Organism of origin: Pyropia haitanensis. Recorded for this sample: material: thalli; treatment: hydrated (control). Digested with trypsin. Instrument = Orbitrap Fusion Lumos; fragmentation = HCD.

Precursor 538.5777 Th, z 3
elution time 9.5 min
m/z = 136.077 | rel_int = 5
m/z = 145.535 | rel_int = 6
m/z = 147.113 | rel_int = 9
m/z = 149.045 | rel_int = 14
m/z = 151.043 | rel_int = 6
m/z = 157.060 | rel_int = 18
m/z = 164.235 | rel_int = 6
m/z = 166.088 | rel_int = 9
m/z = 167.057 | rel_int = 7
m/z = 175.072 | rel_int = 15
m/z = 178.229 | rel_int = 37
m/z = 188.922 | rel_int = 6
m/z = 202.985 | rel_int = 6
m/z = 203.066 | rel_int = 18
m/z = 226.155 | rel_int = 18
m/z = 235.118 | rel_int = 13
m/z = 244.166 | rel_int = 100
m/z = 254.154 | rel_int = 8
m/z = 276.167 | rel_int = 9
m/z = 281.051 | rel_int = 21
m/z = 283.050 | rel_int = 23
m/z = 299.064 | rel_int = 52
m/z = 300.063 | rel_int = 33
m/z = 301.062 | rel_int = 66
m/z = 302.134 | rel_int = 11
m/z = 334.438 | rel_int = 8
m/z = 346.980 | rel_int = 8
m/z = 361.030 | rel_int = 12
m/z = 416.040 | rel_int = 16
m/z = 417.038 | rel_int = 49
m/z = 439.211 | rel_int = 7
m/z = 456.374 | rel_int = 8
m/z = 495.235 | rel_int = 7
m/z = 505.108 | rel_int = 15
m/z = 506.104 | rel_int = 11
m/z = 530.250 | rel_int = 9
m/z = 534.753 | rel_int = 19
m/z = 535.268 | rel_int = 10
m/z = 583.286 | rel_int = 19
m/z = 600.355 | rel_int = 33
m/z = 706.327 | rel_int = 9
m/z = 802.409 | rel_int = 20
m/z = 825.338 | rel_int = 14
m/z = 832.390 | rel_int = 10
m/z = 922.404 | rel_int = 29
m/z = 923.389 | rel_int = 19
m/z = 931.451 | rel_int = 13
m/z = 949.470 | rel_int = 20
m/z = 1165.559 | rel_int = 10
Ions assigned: {"147.11": "y1", "244.17": "y2", "931.45": "y9", "534.75": "y10++", "1165.56": "y11", "583.29": "y11++", "706.33": "y13++", "203.07": "b2", "302.13": "b3", "226.16": "y2-H2O", "175.07": "a2"}
Potential peptides:
1. SDVM[Oxidation]PHVEGDATDPK (high)
Mods: oxidation on M4; Elemental formula: C66H104N18O27S; Monoisotopic mass: 1612.7039 Da; Intensity explained: 27%; Cleavages seen: 7 of 14; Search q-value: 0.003; Precursor neutral mass: 1612.711 Da; Order not fixed by the main ion series: S1-D2, V7-D13